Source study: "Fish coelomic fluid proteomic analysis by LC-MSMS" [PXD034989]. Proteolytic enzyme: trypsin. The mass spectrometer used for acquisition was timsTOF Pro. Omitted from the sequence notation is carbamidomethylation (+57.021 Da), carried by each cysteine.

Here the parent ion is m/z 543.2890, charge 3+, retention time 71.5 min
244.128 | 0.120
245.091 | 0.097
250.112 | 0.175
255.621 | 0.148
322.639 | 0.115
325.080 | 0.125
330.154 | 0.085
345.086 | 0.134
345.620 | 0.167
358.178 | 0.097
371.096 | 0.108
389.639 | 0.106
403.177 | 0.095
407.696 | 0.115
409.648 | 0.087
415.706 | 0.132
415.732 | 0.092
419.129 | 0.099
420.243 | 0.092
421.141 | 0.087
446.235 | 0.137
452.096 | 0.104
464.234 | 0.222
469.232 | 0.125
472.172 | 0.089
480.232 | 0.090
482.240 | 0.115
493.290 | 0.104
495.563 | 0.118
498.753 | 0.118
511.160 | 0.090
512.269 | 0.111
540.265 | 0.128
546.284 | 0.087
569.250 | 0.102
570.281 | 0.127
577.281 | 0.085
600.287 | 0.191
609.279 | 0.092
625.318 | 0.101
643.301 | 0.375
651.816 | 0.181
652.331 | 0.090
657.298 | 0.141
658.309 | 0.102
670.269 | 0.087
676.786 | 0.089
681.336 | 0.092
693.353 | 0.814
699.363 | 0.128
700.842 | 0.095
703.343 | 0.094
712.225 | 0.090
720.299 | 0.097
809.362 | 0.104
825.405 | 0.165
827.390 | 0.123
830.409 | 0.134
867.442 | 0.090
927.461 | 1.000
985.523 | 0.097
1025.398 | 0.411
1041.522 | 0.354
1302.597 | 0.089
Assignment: IVLNFNPHFELER (prob. 0.95)
Chemical formula: C76H114N20O20; Calculated monoisotopic mass: 1626.8518 Da; Mass error: -4.1 ppm; Intensity explained: 31%; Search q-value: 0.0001
Interpreted peaks:
244.128 | 0.120 unassigned
245.091 | 0.097 unassigned
250.112 | 0.175 unassigned
255.621 | 0.148 unassigned
322.639 | 0.115 unassigned
325.080 | 0.125 unassigned
330.154 | 0.085 unassigned
345.086 | 0.134 unassigned
345.620 | 0.167 unassigned
358.178 | 0.097 unassigned
371.096 | 0.108 unassigned
389.639 | 0.106 unassigned
403.177 | 0.095 unassigned
407.696 | 0.115 unassigned
409.648 | 0.087 unassigned
415.706 | 0.132 y6++
415.732 | 0.092 unassigned
419.129 | 0.099 unassigned
420.243 | 0.092 unassigned
421.141 | 0.087 unassigned
446.235 | 0.137 unassigned
452.096 | 0.104 unassigned
464.234 | 0.222 y7++
469.232 | 0.125 unassigned
472.172 | 0.089 unassigned
480.232 | 0.090 unassigned
482.240 | 0.115 unassigned
493.290 | 0.104 unassigned
495.563 | 0.118 unassigned
498.753 | 0.118 unassigned
511.160 | 0.090 unassigned
512.269 | 0.111 unassigned
540.265 | 0.128 unassigned
546.284 | 0.087 y4+
569.250 | 0.102 unassigned
570.281 | 0.127 unassigned
577.281 | 0.085 unassigned
600.287 | 0.191 unassigned
609.279 | 0.092 unassigned
625.318 | 0.101 unassigned
643.301 | 0.375 y10-NH3++
651.816 | 0.181 y10++
652.331 | 0.090 unassigned
657.298 | 0.141 unassigned
658.309 | 0.102 unassigned
670.269 | 0.087 unassigned
676.786 | 0.089 unassigned
681.336 | 0.092 unassigned
693.353 | 0.814 y5+
699.363 | 0.128 unassigned
700.842 | 0.095 unassigned
703.343 | 0.094 unassigned
712.225 | 0.090 unassigned
720.299 | 0.097 unassigned
809.362 | 0.104 unassigned
825.405 | 0.165 unassigned
827.390 | 0.123 unassigned
830.409 | 0.134 y6+
867.442 | 0.090 unassigned
927.461 | 1.000 y7+
985.523 | 0.097 unassigned
1025.398 | 0.411 unassigned
1041.522 | 0.354 unassigned
1302.597 | 0.089 y10+